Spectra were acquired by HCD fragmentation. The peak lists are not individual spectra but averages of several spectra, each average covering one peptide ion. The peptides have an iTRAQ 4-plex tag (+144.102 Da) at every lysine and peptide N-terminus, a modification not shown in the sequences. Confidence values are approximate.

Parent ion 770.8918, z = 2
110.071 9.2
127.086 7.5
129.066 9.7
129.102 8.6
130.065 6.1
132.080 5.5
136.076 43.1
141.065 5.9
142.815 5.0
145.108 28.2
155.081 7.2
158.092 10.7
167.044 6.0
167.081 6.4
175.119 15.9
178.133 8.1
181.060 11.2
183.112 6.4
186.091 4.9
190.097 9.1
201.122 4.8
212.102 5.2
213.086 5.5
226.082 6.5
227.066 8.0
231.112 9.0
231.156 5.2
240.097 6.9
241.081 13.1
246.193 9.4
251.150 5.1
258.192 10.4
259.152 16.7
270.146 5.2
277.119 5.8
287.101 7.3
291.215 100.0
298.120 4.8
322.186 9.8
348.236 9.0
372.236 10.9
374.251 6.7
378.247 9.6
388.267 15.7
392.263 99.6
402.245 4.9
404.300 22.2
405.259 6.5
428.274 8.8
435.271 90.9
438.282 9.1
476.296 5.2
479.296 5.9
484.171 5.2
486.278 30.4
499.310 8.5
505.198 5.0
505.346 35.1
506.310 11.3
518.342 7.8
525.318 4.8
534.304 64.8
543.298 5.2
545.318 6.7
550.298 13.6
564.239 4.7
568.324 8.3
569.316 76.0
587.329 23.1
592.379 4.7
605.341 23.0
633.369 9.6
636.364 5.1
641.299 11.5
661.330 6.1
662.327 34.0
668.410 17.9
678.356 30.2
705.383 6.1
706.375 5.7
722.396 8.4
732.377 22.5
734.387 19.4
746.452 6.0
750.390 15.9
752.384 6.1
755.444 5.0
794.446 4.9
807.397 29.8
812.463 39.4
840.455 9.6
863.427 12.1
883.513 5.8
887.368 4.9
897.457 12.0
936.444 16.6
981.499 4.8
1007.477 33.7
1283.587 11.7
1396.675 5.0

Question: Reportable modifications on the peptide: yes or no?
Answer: Negative.

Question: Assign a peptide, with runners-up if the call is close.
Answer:
1. LFEAEEQDLFR (99%)

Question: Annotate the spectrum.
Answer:
y1 175.119
y2 322.186
y3 435.271
y4 550.298
y5 678.356
y6 807.397
y7 936.444
y8 1007.477
y10 1283.587
b1 258.192
b2 405.259
b3 534.304
b4 605.341
b5 734.387
b6 863.427
y1-NH3 158.092
y5-NH3 661.330
b4-H2O 587.329
a3 506.310
whole tag 145.108

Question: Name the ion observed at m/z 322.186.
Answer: Assignment for m/z 322.186: y2, i.e. the last 2 residues (FR), charge 1+.